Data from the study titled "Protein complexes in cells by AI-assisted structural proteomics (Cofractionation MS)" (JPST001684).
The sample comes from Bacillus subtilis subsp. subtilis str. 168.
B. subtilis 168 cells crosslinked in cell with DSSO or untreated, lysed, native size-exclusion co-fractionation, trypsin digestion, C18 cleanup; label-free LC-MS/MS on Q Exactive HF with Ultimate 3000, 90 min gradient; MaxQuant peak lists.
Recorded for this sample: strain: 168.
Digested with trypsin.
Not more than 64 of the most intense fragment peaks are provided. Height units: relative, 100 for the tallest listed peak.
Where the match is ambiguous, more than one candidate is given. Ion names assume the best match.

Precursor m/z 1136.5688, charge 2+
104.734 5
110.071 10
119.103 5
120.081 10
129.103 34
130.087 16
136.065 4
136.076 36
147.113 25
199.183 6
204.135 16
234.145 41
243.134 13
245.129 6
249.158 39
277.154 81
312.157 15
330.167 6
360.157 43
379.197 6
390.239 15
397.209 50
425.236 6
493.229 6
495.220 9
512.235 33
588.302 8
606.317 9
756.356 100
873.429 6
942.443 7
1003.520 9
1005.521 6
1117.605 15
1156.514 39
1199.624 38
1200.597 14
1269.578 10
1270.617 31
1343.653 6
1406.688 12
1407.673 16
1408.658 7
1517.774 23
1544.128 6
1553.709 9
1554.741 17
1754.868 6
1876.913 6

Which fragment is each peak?
147.11 is y1 +K; 234.15 is y2 +S; 397.21 is y3 +Y; 512.24 is y4 +D; 756.36 is y6 +PF; 1156.51 is y10; 1406.69 is y12 +HL; 277.15 is b2 +LY; 390.24 is b3 +I; 606.32 is b5 +ES; 1003.52 is b8 +IFH; 129.10 is y1-H2O; 130.09 is y1-NH3; 379.20 is y3-H2O; 588.30 is b5-H2O; 249.16 is a2; 243.13 is IE internal; 245.13 is PF internal; 312.16 is IES-H2O internal; 330.17 is IES internal; 360.16 is PFD internal; 493.23 is YIES internal; 110.07 is H immonium; 120.08 is F immonium; 136.08 is Y immonium

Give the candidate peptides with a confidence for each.
#1 LYIESIFHLTNGQPFDYSK	0.99

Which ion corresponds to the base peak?
m/z 756.356 corresponds to y6, i.e. the last 6 residues (PFDYSK), charge 1+.

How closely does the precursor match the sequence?
The theoretical m/z is 1136.5679, which gives an error of +0.8 ppm.